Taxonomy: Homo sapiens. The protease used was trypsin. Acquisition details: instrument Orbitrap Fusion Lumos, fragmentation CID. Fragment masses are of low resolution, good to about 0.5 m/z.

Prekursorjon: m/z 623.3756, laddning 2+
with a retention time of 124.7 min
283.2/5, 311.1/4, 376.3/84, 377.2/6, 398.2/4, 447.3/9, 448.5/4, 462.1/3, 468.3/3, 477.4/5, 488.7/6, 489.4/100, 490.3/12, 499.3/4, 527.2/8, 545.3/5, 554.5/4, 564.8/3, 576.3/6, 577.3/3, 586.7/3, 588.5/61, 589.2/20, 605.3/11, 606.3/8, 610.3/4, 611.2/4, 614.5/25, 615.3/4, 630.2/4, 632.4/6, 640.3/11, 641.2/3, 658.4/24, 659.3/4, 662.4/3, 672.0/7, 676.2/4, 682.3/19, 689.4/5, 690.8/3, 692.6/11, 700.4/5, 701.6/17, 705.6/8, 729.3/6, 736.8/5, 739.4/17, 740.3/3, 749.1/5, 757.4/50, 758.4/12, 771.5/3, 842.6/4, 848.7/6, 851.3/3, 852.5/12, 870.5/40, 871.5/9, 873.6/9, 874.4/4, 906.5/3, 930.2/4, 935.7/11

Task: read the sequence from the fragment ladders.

Precursor m/z 623.3756, charge 2+, neutral mass 1244.737 Da.

Start at 19.018 (water plus a proton) and follow the y series from the C-terminus:
y1 376.3: +357.3 = K(+229.16)
y2 489.4: +113.1 = L/I
y3 588.5: +99.1 = V
y4 701.6: +113.1 = L/I
y5 848.7: +147.1 = F
y6 935.7: +87.0 = S
The gap from the last y ion to the whole peptide (MH+) is 310.0, which corresponds to a mass that would fit F + Y, or M(+15.99) + Y

Beginning at a proton (1.007), read the b ions from the N-terminus:
b2 311.1: +310.1 = a mass that would fit F + Y, or M(+15.99) + Y
b3 398.2: +87.1 = S
b4 545.3: +147.1 = F
b5 658.4: +113.1 = L/I
b6 757.4: +99.0 = V
b7 870.5: +113.1 = L/I
From the final b ion to the full peptide (MH+, water subtracted): 357.2 = K(+229.16)

Putting the steps together: [gap 310.1]SFLVLK(tmt). This is not a full sequence. L = Leu or Ile.

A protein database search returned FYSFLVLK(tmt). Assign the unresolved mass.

Gap 310.1 -> FY (310.132)
Its calculated mass is 1244.737 Da, and the precursor gives 1244.737.

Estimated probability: 99%
Labelled peaks: [(283.2, "a_2"), (311.1, "b_2"), (376.3, "y_1"), (377.2, "y_1 iso1"), (398.2, "b_3"), (489.4, "y_2"), (490.3, "y_2 iso1"), (527.2, "b_4-H2O"), (545.3, "b_4"), (588.5, "y_3"), (614.5, "precursor-H2O++"), (640.3, "b_5-H2O"), (641.2, "b_5-H2O iso1"), (658.4, "b_5"), (659.3, "b_5 iso1"), (701.6, "y_4"), (739.4, "b_6-H2O"), (740.3, "b_6-H2O iso1"), (757.4, "b_6"), (758.4, "b_6 iso1"), (848.7, "y_5"), (852.5, "b_7-H2O"), (870.5, "b_7"), (871.5, "b_7 iso1"), (935.7, "y_6")]